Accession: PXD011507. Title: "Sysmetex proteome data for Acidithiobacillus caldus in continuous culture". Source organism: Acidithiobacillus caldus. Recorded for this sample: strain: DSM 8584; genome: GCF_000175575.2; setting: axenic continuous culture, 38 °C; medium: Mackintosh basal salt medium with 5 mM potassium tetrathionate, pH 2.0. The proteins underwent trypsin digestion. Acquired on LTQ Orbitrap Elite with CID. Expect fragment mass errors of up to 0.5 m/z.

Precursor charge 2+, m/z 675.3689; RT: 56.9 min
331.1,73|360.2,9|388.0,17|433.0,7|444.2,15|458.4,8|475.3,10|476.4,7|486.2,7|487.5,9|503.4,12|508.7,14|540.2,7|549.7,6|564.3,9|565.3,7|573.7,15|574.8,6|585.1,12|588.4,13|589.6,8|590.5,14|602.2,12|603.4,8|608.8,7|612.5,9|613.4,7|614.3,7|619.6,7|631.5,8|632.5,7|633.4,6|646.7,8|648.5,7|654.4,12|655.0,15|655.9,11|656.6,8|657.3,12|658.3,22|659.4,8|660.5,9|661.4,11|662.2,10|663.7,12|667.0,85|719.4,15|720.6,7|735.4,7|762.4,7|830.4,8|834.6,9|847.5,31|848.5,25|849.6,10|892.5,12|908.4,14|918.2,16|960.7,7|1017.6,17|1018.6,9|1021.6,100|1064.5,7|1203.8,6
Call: FGQGLQMTNILK, 99%
Chemical formula: C60H100N16O17S
Error: +4.4 ppm
Backbone bonds with an ion: 7 of 11
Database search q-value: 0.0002
Measured neutral mass: 1348.723 Da
Order taken from the database: G2-Q3, T8-L11
What each peak is: 588.4 is y5 | 719.4 is y6 | 360.2 is y6^2 | 847.5 is y7 | 960.7 is y8 | 1017.6 is y9 | 602.2 is y11^2 | 503.4 is b5 | 762.4 is b7 | 1203.8 is b11 | 830.4 is y7-NH3 | 486.2 is b5-NH3 | 614.3 is b6-NH3 | 475.3 is a5 | 720.6 is y6 iso1 | 1018.6 is y9 iso1